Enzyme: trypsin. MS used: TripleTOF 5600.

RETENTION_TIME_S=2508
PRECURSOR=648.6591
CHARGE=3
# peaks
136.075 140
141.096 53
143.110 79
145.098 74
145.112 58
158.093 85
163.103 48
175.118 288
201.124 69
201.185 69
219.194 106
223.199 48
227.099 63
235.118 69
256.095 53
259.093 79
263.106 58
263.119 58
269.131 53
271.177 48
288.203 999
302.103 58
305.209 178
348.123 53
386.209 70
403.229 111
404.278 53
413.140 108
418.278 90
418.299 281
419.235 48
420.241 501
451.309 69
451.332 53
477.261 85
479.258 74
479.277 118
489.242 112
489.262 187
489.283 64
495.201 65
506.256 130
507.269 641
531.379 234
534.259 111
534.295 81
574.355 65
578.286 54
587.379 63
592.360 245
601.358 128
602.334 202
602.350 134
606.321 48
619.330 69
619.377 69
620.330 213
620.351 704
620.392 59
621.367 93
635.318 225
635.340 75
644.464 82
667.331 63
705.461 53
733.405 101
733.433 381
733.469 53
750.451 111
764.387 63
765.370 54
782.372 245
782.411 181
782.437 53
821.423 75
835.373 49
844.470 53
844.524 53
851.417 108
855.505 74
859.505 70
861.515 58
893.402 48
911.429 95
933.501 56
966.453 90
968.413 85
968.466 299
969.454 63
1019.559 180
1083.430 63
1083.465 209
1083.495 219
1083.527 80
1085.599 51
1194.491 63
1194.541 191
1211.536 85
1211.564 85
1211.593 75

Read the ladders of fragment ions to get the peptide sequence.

The neutral mass of the precursor (m/z 648.6591, 3+) is 1942.955 Da.

y-ion series, C-terminus onward, starting at 19.018 (water plus a proton):
y1 175.118: +156.100 = R
y2 288.203: +113.085 = L/I
y3 403.229: +115.026 = D
y5 635.318: +232.089 = a gap that could be M + T
y6 782.372: +147.054 = F
y7 911.429: +129.057 = E
y8 968.466: +57.037 = G
y10 1211.536: +243.070 = a gap that could be D + Q, or E + N
The whole peptide (MH+) lies 732.43 above the last y ion, matching a gap of unknown composition

b ladder from the N-terminus, baseline proton = 1.007:
b1 420.241: +419.234 = D with the terminal +304.21
b2 507.269: +87.028 = S
b3 620.351: +113.082 = L/I
b4 733.433: +113.082 = L/I

Reading, N- to C-terminus: [+304.2054]-DSLL<243.070>GEF<232.089>DLR (unresolved stretches are given as masses). Mass does not tell L from I, so L stands for either.

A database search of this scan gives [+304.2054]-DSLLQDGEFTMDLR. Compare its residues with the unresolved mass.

243.070: QD, 243.086 by calculation
232.089: TM, 232.088 by calculation
The peptide's calculated mass is 1942.961 Da.

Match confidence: 99%
Interpreted peaks: 158.093 y_1-NH3 | 175.118 y_1 | 201.124 int. SL | 271.177 y_2-NH3 | 288.203 y_2 | 348.123 int. TMD | 386.209 y_3-NH3 | 403.229 y_3 | 420.241 b_1 | 479.277 a_2 | 489.262 b_2-H2O | 507.269 b_2 | 592.360 a_3 | 602.350 b_3-H2O | 620.351 b_3 | 635.318 y_5 | 733.433 b_4 | 764.387 y_6-H2O | 765.370 y_6-NH3 | 782.372 y_6 | 844.470 b_5-NH3 | 861.515 b_5 | 893.402 y_7-H2O | 911.429 y_7 | 968.466 y_8 | 1083.465 y_9 | 1194.491 y_10-NH3 | 1211.536 y_10